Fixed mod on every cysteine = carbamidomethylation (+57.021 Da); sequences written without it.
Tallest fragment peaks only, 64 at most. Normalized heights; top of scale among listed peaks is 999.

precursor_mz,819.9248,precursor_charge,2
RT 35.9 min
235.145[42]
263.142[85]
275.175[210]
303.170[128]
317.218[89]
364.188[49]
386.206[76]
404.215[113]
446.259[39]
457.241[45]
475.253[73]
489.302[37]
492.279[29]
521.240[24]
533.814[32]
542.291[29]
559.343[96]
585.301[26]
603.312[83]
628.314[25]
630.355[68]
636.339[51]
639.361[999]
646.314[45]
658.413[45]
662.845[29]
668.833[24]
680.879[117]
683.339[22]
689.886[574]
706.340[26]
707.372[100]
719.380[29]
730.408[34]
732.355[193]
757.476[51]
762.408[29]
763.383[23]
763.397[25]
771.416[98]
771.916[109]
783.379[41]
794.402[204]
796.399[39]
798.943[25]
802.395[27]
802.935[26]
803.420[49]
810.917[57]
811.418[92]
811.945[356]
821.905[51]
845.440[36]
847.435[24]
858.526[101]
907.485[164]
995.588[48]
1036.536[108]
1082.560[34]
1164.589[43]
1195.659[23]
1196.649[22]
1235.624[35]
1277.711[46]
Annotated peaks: 275.175 = y2; 489.302 = y4; 636.339 = y5; 707.372 = y6; 794.402 = y7; 907.485 = y8; 1036.536 = y9; 1164.589 = y10; 763.383 = y13(2+); 475.253 = b4; 603.312 = b5; 732.355 = b6; 845.440 = b7; 730.408 = y7-64; 457.241 = b4-18; 585.301 = b5-18; 810.917 = precursor-18(2+); 811.418 = precursor-17(2+)
Interpretation: LYTPQELSAM[+15.9949]TLQK, highly likely
Mods: oxidation on M10 | Calculated monoisotopic mass: 1637.8335 Da | Intensity explained: 28% | Backbone bonds with an ion: 9 of 13 | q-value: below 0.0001 | Precursor neutral mass: 1637.835 Da

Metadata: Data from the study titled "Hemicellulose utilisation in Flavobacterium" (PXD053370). The specimen is from Flavobacterium sp. F52. Experimental condition: material: whole cells; medium: minimal A medium with glucose. The digestion used trypsin. Instrument = Orbitrap Fusion.